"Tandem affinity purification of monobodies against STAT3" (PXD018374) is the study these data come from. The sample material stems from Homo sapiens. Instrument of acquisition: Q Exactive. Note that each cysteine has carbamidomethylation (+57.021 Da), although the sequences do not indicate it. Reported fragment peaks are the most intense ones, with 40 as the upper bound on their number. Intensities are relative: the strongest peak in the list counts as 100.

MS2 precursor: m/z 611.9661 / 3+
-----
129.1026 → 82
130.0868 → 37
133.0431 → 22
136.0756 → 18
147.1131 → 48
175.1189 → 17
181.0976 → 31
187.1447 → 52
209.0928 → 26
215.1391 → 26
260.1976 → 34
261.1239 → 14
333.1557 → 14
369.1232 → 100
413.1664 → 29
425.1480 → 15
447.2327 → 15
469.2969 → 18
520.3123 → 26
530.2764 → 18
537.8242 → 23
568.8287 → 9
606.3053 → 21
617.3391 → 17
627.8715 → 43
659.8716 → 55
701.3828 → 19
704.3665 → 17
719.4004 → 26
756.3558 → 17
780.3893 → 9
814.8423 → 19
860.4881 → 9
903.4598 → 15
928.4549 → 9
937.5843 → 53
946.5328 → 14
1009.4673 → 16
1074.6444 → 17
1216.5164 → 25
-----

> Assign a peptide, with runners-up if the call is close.
#1 [Gln->pyro-Glu]-QPCM[Oxidation]PM[Oxidation]HPDRPLVIK (prob. 0.99)

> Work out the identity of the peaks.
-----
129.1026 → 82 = y1-H2O
130.0868 → 37 = y1-NH3
133.0431 → 22 = C(cam) immonium
136.0756 → 18 = n/a
147.1131 → 48 = y1
175.1189 → 17 = n/a
181.0976 → 31 = a2
187.1447 → 52 = n/a
209.0928 → 26 = b2
215.1391 → 26 = n/a
260.1976 → 34 = y2
261.1239 → 14 = n/a
333.1557 → 14 = n/a
369.1232 → 100 = b3
413.1664 → 29 = n/a
425.1480 → 15 = n/a
447.2327 → 15 = n/a
469.2969 → 18 = y8²⁺
520.3123 → 26 = n/a
530.2764 → 18 = n/a
537.8242 → 23 = y9²⁺
568.8287 → 9 = n/a
606.3053 → 21 = n/a
617.3391 → 17 = n/a
627.8715 → 43 = y11-CH4SO²⁺
659.8716 → 55 = y11²⁺
701.3828 → 19 = n/a
704.3665 → 17 = n/a
719.4004 → 26 = n/a
756.3558 → 17 = n/a
780.3893 → 9 = n/a
814.8423 → 19 = n/a
860.4881 → 9 = n/a
903.4598 → 15 = n/a
928.4549 → 9 = n/a
937.5843 → 53 = y8
946.5328 → 14 = n/a
1009.4673 → 16 = n/a
1074.6444 → 17 = y9
1216.5164 → 25 = n/a
-----

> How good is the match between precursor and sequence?
m/z calculated: 611.9651. Resulting error: +1.6 ppm.

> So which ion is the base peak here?
Identity of m/z 369.1232: b3 - the first 3 residues (QPC), charge 1+.

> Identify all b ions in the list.
b2 and b3.

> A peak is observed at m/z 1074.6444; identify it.
The peak at m/z 1074.6444 comes from y9, that is, the last 9 residues (HPDRPLVIK), charge 1+.